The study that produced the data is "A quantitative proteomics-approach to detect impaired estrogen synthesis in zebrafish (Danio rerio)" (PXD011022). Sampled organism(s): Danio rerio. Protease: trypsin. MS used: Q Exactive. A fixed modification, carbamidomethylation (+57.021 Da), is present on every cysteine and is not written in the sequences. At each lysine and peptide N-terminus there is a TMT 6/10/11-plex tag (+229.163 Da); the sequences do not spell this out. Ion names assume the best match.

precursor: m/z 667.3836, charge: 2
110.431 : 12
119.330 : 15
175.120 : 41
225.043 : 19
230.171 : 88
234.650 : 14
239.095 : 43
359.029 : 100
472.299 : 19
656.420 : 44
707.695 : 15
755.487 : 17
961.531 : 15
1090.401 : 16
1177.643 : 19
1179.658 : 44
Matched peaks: 230.171: tag ion | 656.420: b4+ | 175.120: y1+ | 472.299: b2+ | 755.487: b5+
Best candidate: IEALVEQFR
Estimated confidence: 0.99
Close rivals: none
PTMs: only the fixed ones | Calculated monoisotopic mass: 1332.7604 Da | Explained intensity: 40% | Bonds covered: 4 of 8 | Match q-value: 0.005 | Protein's organism: Danio rerio | Neutral mass: 1332.753 Da